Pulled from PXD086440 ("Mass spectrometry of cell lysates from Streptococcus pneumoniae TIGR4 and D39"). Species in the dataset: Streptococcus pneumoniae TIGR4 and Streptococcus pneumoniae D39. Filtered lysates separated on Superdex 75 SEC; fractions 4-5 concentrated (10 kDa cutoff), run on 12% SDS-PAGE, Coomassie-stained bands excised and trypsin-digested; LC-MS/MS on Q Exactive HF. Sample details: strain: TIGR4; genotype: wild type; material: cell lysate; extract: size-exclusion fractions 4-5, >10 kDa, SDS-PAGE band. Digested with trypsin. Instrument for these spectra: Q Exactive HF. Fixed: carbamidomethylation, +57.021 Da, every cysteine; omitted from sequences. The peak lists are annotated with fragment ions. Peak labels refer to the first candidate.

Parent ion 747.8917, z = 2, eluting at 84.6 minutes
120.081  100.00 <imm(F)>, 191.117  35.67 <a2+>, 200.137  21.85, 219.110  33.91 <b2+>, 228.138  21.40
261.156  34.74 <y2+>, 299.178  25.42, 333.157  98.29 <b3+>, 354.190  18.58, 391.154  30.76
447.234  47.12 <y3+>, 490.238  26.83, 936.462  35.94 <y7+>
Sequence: FANLIFENVWNK
Certainty: 90%
Other possibilities: -
Molecular formula: C72H103N17O18
Calculated mass: 1493.7667 Da
Mass error: +1.4 ppm
Backbone bonds with an ion: 5 of 11
Source protein: Glucose-6-phosphate 1-dehydrogenase (zwf, O54537)
Organism: Streptococcus pneumoniae
Observed mass: 1493.769 Da
Residues whose order the peaks leave open: F1-A2, F6-V9, N11-K12